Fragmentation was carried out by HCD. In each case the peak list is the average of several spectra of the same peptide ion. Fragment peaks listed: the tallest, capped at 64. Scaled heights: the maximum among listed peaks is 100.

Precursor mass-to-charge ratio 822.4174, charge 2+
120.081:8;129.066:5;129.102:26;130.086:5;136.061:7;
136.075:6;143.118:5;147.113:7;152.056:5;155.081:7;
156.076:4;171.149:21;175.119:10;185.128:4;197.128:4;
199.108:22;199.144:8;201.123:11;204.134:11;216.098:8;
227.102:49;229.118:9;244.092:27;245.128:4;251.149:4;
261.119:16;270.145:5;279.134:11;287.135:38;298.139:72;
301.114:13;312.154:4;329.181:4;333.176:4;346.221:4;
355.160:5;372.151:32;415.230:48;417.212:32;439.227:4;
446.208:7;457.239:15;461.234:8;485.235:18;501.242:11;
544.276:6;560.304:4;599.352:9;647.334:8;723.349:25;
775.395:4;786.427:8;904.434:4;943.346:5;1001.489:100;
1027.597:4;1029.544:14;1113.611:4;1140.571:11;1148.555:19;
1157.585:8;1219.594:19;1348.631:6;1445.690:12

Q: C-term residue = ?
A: Lysine (K)

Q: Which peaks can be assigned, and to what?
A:
147.11,y1
204.13,y2
333.18,y3
461.23,y4
560.30,y5
647.33,y6
775.40,y7
904.43,y8
1001.49,y9
1148.56,y10
1219.59,y11
1348.63,y12
1445.69,y13
723.35,y13^2
199.14,b2
129.10,y1-H2O
130.09,y1-NH3
171.15,a2
298.14,int(PEA)
355.16,int(PEQ)
120.08,immonium F

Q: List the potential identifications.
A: VVPEAFPEQSVQEGK, confident, 99%

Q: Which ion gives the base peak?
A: m/z 1001.489 is identified as y9, representing the last 9 residues (PEQSVQEGK), charge 1+.